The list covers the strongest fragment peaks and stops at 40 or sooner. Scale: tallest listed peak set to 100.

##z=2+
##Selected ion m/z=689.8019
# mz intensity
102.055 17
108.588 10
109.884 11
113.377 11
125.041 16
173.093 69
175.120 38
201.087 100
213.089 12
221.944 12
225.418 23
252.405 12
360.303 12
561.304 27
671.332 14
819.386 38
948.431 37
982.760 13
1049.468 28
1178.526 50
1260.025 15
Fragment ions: 175.120 y1, 561.304 y4, 819.386 y6, 948.431 y7, 1049.468 y8, 1178.526 y9, 201.087 b2, 173.093 a2, 102.055 immonium E
Call: AEETEEEEKER
Match probability: 99%
Modifications: none
Molecular formula: C54H87N15O27
Matched intensity: 72%
Protein: GTP cyclohydrolase 1 (FOL2, P51601)
Location: 47-57
Taxon: Saccharomyces cerevisiae
Observed mass: 1377.589 Da
Residues whose order the peaks leave open: A1-E2, E8-E10

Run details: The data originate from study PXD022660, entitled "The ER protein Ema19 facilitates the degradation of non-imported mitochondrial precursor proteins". Species listed for the study: Chlamydomonas reinhardtii and Saccharomyces cerevisiae. Conditions of this sample: material: cell lysate; medium: full medium with 2% glucose; extract: GFP-Trap co-immunoprecipitation, on-bead tryptic digest. Protease used: trypsin. Which instrument? Q Exactive HF. The peak lists were processed by MaxQuant, which moves fragments of known charge to their 1+ m/z.